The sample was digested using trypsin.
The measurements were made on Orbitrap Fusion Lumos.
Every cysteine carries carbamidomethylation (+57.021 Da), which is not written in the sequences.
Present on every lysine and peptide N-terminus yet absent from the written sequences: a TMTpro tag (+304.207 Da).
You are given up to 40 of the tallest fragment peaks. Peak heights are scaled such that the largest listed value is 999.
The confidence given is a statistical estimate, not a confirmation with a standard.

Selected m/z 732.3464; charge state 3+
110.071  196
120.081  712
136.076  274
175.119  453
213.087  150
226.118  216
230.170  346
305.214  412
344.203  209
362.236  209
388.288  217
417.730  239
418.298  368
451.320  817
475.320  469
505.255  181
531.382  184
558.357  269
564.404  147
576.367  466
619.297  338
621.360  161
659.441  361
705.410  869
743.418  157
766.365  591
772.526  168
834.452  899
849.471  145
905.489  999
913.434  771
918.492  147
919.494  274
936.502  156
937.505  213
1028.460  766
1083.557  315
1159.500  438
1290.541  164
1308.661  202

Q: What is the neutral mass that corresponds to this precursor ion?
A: It is 2194.017 Da, since (m/z − 1.00728) × 3 gives that value.

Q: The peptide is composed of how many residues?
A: Length: 16 residues.

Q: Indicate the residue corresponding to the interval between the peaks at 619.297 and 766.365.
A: With a residue mass of 147.068, phenylalanine (F) matches the gap of 147.068.

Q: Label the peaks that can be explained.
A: y1+ +R = 175.119, y4+ +AQM = 505.255, y5+ +N = 619.297, y6+ +F = 766.365, y7+ +F = 913.434, y8+ +D = 1028.460, y9+ +M = 1159.500, y10+ +M = 1290.541, b1+ +G = 362.236, b2+ +I = 475.320, b3+ +T = 576.367, b4+ +E = 705.410, b5+ +E = 834.452, b6+ +A = 905.489, b3-H2O+ = 558.357, imm(F) = 120.081, whole tag = 305.214

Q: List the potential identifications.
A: GITEEAMMDFFNAQMR [very high, 99%]

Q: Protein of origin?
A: Splicing factor U2AF 65 kDa subunit (U2af2, P26369), residues 159 to 174.

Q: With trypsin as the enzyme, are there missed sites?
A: Missed cleavages: none.

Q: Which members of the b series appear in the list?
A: b1, b2, b3, b4, b5 and b6.